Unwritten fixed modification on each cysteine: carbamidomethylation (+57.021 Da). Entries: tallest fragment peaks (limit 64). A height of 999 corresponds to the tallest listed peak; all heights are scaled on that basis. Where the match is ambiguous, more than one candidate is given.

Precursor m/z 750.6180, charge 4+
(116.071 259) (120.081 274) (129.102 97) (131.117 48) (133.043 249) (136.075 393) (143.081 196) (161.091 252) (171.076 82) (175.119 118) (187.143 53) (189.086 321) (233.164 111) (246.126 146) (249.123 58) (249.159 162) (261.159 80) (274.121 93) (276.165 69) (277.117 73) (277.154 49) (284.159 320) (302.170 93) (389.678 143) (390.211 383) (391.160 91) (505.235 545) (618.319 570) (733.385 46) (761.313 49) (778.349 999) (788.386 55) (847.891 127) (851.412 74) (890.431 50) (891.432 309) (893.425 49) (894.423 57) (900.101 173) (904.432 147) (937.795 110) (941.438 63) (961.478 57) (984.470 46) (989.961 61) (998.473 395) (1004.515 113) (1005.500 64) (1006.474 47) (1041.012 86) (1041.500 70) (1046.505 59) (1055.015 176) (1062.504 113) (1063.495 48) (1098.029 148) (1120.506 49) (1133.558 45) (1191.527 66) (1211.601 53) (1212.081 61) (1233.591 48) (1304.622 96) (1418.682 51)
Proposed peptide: STIFENLANKADRDQYELLCLDNTR (confidence 99%)
Formula: C127H203N37O45S | Error: -0.9 ppm | Matched intensity: 76% | Bond coverage: 15 of 24 | From protein: Serotransferrin (TF, P02787) | Observed mass: 2998.443 Da
Labelled peaks: 120.081 -> Imm-F, 133.043 -> Imm-C(cam), 136.075 -> Imm-Y, 161.091 -> a2, 171.076 -> b2-H2O, 175.119 -> y1, 189.086 -> b2, 233.164 -> int. IF-CO, 246.126 -> int. LC-CO, 249.123 -> int. FE-CO, 261.159 -> int. IF, 274.121 -> int. LC, 276.165 -> y2, 277.117 -> int. FE, 284.159 -> b3-H2O, 302.170 -> b3, 389.678 -> y6++, 390.211 -> y3, 391.160 -> int. FEN, 505.235 -> y4, 618.319 -> y5, 778.349 -> y6, 788.386 -> b14++, 891.432 -> y7, 900.101 -> y22+++, 937.795 -> y23+++, 941.438 -> y15++, 989.961 -> b17-NH3++, 998.473 -> b17++, 1004.515 -> y8, 1046.505 -> b18-NH3++, 1055.015 -> b18++, 1062.504 -> y17++, 1098.029 -> y18++, 1133.558 -> y9

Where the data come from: Taxon: Homo sapiens. Sample details: material: urine; clinical group: healthy; extract: protein fraction (ultrafiltration retentate, digested); fraction: fraction 7-9; method: LC-MS/MS, Q Exactive. Precursor fragmentation: HCD.